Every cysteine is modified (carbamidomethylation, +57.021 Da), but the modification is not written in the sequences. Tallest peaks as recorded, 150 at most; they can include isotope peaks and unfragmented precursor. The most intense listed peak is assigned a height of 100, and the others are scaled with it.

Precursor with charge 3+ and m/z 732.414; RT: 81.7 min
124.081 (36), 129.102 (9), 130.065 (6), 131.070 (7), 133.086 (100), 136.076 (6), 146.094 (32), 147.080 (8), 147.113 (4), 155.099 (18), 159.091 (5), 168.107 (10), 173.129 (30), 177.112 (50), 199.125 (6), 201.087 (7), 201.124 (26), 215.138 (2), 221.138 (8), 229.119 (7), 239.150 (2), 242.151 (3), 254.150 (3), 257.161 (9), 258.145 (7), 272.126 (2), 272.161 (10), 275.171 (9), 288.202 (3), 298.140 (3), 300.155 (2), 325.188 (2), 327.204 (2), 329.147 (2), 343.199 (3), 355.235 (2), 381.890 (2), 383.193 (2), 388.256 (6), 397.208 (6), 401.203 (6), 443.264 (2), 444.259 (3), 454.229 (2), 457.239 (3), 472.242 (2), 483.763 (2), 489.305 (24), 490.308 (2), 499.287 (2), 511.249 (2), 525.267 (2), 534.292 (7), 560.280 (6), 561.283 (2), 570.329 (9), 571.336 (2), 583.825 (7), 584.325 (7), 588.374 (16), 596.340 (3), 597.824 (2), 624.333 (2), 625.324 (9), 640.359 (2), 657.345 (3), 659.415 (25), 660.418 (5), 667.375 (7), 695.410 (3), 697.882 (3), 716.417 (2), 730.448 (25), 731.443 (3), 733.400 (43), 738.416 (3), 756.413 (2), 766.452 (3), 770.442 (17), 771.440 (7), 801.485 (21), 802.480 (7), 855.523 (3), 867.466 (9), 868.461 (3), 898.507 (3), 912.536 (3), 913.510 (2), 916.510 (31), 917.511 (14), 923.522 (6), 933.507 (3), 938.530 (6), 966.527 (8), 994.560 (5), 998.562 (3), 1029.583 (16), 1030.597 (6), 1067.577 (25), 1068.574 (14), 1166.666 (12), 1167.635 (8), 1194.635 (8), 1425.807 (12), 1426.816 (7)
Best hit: SIAEAGKLPAEVLDAAAVTIQK (99%)
Modified residues: none
Chemical formula: C97H167N25O32
Theoretical neutral mass: 2194.2209 Da
Explained intensity: 46%
Backbone bonds with an ion: 17 of 21
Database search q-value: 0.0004
Observed mass: 2194.220 Da
Order not fixed by the main ion series: S1-I2, G6-L8, P9-A10
Annotated peaks: 129.102 y1-H2O; 147.113 y1; 173.129 a2; 201.087 internal AE; 201.124 b2; 215.138 internal TI; 229.119 internal EV; 242.151 internal IQ; 254.150 b3-H2O; 257.161 y2-H2O; 258.145 y2-NH3; 272.126 internal AEA; 272.161 b3; 275.171 y2; 298.140 internal PAE; 300.155 internal AEV; 325.188 internal TIQ-H2O; 329.147 internal AEAG; 343.199 internal TIQ; 383.193 b4-H2O; 388.256 y3; 397.208 internal PAEV; 401.203 b4; 454.229 b5-H2O; 472.242 b5; 489.305 y4; 490.308 y4 M+1; 511.249 b6-H2O; 534.292 b11 2+; 583.825 b12 2+; 584.325 b12 2+ M+1; 588.374 y5; 625.324 internal PAEVLD; 659.415 y6; 660.418 y6 M+1; 697.882 b14 2+; 730.448 y7; 770.442 b8; 771.440 b8 M+1; 801.485 y8; 898.507 y9-H2O; 916.510 y9; 917.511 y9 M+1; 938.530 b10; 1067.577 b11; 1068.574 b11 M+1; 1425.807 y14; 1426.816 y14 M+1

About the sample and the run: Protease used: trypsin. Acquired on Q Exactive with HCD.